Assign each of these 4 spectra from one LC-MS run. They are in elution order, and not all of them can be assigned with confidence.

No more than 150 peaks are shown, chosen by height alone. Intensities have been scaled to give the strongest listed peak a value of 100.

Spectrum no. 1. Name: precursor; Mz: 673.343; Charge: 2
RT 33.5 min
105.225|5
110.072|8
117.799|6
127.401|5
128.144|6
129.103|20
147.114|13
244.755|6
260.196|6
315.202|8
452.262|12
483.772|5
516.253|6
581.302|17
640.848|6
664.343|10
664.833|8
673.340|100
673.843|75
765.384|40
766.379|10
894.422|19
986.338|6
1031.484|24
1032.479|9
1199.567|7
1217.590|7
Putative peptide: unknown

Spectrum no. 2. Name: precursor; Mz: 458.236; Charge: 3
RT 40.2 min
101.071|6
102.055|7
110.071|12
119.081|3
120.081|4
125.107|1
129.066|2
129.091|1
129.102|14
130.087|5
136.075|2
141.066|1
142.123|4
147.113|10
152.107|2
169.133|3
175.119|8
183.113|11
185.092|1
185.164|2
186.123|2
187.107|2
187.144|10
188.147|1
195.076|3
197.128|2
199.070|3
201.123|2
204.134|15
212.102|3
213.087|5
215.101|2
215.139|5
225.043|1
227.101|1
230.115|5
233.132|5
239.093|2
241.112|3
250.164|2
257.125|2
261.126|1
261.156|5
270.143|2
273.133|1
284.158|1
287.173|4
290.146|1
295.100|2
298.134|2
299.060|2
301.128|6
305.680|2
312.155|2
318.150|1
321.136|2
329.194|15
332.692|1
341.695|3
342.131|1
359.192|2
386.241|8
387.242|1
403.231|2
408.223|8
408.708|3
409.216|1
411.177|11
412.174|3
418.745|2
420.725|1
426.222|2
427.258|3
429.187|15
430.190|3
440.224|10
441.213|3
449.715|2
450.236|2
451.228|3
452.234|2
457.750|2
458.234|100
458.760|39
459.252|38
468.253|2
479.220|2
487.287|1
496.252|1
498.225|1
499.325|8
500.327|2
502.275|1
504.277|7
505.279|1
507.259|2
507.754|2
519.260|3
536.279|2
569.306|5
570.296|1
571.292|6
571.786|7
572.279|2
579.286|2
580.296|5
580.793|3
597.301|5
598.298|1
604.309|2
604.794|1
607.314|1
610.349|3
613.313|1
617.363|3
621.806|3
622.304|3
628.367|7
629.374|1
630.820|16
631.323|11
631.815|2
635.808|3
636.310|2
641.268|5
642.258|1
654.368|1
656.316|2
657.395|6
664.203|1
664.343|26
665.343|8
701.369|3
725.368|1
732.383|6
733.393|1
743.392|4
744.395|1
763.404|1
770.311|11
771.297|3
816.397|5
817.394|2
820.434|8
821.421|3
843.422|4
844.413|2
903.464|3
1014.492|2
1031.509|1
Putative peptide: none found

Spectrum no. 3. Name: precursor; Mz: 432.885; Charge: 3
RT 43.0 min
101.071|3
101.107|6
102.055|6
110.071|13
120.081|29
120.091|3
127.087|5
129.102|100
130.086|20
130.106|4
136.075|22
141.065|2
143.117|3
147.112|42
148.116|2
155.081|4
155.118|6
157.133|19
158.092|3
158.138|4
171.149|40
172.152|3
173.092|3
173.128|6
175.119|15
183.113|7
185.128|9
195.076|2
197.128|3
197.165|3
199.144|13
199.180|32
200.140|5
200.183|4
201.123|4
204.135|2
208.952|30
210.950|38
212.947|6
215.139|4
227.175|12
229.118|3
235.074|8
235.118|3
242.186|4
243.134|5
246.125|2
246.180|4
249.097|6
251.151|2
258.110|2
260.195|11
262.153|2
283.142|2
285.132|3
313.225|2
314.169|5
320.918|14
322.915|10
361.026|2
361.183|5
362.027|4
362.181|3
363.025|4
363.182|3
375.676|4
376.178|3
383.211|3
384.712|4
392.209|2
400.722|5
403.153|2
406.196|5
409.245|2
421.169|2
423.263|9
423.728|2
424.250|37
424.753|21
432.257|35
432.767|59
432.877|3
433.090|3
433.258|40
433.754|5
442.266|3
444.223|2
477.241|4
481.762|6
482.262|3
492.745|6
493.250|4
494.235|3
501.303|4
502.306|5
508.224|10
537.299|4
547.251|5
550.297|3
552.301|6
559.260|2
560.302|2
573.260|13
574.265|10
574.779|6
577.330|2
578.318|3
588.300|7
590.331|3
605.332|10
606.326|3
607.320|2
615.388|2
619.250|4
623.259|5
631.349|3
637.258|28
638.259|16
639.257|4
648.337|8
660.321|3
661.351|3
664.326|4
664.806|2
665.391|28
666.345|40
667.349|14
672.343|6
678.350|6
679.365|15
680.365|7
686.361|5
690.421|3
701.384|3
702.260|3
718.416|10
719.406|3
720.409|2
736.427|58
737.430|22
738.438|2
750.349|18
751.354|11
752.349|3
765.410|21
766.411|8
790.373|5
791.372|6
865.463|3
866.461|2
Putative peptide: unknown
Part of the spectrum fits: KALEYLK, charge 2, m/z 432.76; its peaks: y1 147.112, b2 200.140, y2 260.195, b3 313.225, y3 423.263, b4 442.266, y4 552.301, b5 605.332, y5 665.391, b6 718.416, y6 736.427

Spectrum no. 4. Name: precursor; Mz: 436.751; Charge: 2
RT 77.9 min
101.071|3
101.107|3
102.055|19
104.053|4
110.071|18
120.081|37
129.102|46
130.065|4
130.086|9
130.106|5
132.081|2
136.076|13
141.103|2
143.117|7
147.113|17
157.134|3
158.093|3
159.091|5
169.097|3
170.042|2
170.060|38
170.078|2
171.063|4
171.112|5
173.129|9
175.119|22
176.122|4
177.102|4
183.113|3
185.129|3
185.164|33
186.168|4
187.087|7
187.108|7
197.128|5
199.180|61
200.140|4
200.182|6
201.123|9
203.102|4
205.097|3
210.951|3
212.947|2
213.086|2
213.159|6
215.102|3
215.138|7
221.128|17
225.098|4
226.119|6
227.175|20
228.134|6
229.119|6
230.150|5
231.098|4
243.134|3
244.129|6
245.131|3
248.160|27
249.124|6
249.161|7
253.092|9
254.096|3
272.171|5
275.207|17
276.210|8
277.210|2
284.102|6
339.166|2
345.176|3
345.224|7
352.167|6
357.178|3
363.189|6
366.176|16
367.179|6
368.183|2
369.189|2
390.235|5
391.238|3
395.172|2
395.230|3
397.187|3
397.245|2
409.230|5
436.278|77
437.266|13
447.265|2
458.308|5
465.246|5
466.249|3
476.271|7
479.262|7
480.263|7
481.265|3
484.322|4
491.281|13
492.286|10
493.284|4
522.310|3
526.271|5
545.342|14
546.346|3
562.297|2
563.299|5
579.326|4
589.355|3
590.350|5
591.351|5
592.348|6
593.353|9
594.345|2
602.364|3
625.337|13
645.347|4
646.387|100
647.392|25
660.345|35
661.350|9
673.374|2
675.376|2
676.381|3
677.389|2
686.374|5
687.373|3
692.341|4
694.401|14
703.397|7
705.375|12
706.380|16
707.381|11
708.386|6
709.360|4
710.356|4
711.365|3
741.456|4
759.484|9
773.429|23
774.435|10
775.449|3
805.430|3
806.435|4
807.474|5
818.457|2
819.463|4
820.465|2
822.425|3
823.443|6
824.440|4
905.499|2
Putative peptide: not identified
Part of the spectrum fits: VIDHLLTEIDVTDKK, charge 4, m/z 435.49; its peaks: y1 147.113, b2 213.159, y2 275.207, y3 390.235, b4 465.246, y4 491.281, y5 590.350, y6 705.375, y7 818.457

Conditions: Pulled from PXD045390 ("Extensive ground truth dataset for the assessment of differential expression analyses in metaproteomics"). The digestion used trypsin. Instrument: Orbitrap Exploris 480; fragmentation: HCD.